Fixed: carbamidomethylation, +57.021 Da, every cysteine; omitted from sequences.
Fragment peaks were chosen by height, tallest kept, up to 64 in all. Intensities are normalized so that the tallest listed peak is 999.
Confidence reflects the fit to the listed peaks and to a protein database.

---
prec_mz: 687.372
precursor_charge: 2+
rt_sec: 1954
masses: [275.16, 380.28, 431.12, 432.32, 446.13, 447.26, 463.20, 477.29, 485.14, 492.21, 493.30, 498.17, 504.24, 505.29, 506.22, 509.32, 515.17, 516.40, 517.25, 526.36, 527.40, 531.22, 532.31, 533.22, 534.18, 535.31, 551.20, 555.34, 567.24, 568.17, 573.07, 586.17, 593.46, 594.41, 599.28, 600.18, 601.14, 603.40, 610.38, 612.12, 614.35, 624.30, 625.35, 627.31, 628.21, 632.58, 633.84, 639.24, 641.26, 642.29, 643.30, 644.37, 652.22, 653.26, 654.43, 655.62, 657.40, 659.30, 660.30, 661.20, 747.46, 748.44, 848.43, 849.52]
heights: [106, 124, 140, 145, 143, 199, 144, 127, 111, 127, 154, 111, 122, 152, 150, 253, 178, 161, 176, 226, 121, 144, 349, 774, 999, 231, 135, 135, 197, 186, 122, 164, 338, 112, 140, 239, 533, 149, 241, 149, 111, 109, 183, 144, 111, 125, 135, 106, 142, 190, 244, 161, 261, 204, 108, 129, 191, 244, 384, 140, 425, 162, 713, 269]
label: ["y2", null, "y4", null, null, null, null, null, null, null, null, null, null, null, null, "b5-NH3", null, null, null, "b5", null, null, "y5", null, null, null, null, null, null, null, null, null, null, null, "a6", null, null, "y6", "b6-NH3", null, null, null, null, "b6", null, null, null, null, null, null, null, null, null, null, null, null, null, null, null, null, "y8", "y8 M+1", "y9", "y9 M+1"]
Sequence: ALNNLTGSATGVQK - 0.99
Modifications: none
Molecular formula: C57H100N18O21
Explained intensity: 25%
Backbone bonds with an ion: 6 of 13
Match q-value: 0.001
Source protein: Mitochondrial carrier protein (TCDM_00839, V5BVW0)
Location: 275-288
Species: Trypanosoma cruzi
Precursor neutral mass: 1372.729 Da
Residues whose order the peaks leave open: A1-L5, G7-S8, G11-V12, Q13-K14

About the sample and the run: The sample under study is from Trypanosoma cruzi Dm28c. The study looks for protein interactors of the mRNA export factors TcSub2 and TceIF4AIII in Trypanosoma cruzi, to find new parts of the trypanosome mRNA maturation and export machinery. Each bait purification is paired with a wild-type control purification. Sample conditions: strain: Dm28c; treatment: pull-down bait TceIF4AIII. Enzyme used for proteolysis: trypsin. MS/MS acquired on LTQ Orbitrap XL ETD. Low-resolution MS/MS; allow 0.5 m/z on fragment masses.